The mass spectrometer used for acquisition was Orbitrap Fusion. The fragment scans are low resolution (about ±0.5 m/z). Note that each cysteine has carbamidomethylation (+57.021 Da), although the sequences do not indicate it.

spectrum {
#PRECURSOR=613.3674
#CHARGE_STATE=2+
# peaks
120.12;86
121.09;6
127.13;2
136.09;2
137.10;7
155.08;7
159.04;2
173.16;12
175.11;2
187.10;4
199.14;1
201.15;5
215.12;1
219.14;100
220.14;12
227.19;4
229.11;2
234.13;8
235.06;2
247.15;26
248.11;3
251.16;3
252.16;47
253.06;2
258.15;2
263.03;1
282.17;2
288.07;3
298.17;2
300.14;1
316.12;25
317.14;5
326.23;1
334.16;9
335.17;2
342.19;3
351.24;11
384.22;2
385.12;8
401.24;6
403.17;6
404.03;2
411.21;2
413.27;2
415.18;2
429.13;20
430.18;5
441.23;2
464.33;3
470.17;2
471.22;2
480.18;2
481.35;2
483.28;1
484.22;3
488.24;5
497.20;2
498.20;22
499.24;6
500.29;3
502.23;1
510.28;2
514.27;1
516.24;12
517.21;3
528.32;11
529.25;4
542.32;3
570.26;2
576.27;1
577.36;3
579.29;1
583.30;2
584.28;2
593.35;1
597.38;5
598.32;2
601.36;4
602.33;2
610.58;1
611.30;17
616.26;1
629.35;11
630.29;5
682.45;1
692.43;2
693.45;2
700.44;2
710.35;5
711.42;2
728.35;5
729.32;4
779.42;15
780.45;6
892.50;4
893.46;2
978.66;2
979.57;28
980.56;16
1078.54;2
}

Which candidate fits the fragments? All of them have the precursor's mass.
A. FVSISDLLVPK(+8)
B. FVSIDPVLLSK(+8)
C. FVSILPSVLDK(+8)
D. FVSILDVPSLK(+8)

FVSISDLLVPK(+8), labeled A.

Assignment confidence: confident
Labelled peaks: 137.10 y1-H2O | 155.08 y1 | 219.14 a2 | 229.11 b2-H2O | 234.13 y2-H2O | 247.15 b2 | 252.16 y2 | 316.12 b3-H2O | 334.16 b3 | 351.24 y3 | 429.13 b4-H2O | 464.33 y4 | 516.24 b5-H2O | 517.21 b5-H2O 13C | 577.36 y5 | 692.43 y6 | 779.42 y7 | 780.45 y7 13C | 892.50 y8 | 893.46 y8 13C | 979.57 y9 | 980.56 y9 13C